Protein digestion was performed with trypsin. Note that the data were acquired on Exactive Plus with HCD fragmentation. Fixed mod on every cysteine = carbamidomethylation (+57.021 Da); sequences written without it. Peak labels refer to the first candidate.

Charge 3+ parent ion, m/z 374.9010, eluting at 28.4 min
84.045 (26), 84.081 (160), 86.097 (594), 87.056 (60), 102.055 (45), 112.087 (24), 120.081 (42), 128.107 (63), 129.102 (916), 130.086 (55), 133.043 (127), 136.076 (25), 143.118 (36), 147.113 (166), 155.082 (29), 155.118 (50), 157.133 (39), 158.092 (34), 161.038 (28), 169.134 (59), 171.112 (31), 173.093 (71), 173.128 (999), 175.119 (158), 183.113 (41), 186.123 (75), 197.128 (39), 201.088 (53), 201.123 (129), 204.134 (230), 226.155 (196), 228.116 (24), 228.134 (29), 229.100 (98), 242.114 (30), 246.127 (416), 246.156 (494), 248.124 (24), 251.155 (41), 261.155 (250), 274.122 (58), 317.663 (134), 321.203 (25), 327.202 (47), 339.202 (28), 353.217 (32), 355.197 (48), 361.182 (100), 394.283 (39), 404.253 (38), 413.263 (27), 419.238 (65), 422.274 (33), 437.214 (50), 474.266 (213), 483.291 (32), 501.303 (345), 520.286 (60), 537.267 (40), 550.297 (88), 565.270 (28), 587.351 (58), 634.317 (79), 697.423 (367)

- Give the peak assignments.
  y1 +K (147.113); y4 +SGI (404.253); y5 +P (501.303); y5²⁺ (251.155); y7 +PV (697.423); y8²⁺ +K (413.263); b2 +SI (201.123); y1-H2O (129.102); y1-NH3 (130.086); y5-H2O (483.291); b2-H2O (183.113); a2 (173.128); int(PSG) (242.114); int(PSGI) (355.197); int(PKPV) (422.274); imm K-NH3 (84.081); imm L/I (86.097)

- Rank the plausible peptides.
  SIPKPVPSGIK
Match confidence: probable, 95%

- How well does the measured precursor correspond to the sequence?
  Theoretical m/z = 374.9009, thus error = +0.3 ppm.

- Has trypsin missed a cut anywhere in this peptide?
  There are none.

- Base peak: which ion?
  The ion a2 gives the peak at m/z 173.128; it corresponds to the first 2 residues (SI), charge 1+, minus CO.